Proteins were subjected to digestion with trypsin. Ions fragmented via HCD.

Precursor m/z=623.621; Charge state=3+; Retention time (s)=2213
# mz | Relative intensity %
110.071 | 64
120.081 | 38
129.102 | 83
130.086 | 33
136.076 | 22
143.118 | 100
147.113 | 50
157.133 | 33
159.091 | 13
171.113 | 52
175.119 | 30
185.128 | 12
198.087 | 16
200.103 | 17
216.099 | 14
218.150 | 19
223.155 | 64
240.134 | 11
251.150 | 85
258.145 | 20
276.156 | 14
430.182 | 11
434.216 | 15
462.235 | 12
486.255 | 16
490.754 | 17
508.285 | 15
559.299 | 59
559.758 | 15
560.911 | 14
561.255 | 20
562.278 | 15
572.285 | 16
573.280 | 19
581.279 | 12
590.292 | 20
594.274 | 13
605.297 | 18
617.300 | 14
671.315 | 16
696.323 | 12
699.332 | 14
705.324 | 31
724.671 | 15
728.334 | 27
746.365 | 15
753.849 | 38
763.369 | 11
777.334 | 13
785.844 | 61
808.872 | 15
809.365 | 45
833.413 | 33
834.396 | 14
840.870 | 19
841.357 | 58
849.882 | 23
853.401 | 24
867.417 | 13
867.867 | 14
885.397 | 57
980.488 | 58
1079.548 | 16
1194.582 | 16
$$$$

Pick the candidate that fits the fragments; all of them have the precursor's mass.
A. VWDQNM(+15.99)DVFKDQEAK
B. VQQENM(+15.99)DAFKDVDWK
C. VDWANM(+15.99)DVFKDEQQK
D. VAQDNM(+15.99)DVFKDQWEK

Option: D; peptide: VAQDNM(+15.99)DVFKDQWEK. Matches among the b and y ions: 4 for A, 3 for B, 3 for C and 16 for D.

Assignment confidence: high
Fragment annotation:
* 143.12 = a(2)
* 129.10 = y(1)-H2O
* 785.84 = y(12)^2+
* 841.36 = y(13)-NH3^2+
* 980.49 = y(7)
* 885.40 = y(14)^2+
* 171.11 = b(2)
* 147.11 = y(1)
* 753.85 = y(12)-CH4SO^2+
* 120.08 = imm(F)
* 833.41 = y(6)
* 130.09 = y(1)-NH3
* 705.32 = y(5)
* 728.33 = y(11)^2+
* 853.40 = y(14)-CH4SO^2+
* 849.88 = y(13)^2+
* 590.29 = y(4)
* 258.15 = y(2)-H2O
* 840.87 = y(13)-H2O^2+
* 200.10 = int AQ
* 490.75 = y(7)^2+
* 1079.55 = y(8)
* 1194.58 = y(9)
* 572.29 = y(4)-H2O
* 671.32 = y(10)^2+
* 276.16 = y(2)
* 159.09 = imm(W)
* 777.33 = y(12)-NH3^2+
* 462.24 = y(3)